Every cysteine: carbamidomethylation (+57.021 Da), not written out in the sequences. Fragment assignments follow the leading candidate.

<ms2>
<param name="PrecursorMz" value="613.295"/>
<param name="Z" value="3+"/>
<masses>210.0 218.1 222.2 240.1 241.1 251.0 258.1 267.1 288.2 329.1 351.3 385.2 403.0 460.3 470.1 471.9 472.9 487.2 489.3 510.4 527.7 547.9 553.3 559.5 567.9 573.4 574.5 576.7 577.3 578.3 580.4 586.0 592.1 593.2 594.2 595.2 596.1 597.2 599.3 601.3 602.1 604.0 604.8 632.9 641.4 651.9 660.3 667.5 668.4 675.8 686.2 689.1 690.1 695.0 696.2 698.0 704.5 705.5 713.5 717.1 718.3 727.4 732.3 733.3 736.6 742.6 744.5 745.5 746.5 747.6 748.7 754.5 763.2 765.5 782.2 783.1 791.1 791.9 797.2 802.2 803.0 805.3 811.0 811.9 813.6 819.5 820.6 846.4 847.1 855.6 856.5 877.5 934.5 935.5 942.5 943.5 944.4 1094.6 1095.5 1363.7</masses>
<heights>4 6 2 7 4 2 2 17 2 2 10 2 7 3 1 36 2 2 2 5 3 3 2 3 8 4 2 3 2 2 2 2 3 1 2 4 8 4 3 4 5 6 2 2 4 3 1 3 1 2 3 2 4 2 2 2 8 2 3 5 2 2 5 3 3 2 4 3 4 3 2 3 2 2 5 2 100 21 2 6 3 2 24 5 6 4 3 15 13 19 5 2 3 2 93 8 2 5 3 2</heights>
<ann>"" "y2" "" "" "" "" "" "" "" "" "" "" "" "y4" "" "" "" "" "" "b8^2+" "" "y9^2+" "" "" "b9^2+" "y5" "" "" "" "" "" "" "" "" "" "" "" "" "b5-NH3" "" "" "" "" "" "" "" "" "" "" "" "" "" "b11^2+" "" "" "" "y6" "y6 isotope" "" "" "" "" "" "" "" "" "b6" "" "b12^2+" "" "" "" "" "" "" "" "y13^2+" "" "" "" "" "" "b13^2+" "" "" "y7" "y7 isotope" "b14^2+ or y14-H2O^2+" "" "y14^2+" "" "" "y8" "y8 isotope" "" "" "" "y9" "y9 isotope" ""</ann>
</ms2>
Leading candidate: KEPNFKCDDMIIEAK (99%)
Modifications: only the fixed ones | Elemental formula: C79H128N20O26S2 | Calculated monoisotopic mass: 1836.8750 Da | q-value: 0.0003 | Protein match: 38 kDa ribosome-associated protein (Rap38, Q6Y682) | Location: 366-380 | Protein's organism: Chlamydomonas reinhardtii | Precursor neutral mass: 1836.863 Da | Stretches of unproven order: P3-K6, A14-K15

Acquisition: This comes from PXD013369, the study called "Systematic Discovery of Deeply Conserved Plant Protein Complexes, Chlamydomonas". The biological source of the sample is Chlamydomonas reinhardtii. Peptides were produced with trypsin as the protease. Expect fragment mass errors of up to 0.5 m/z.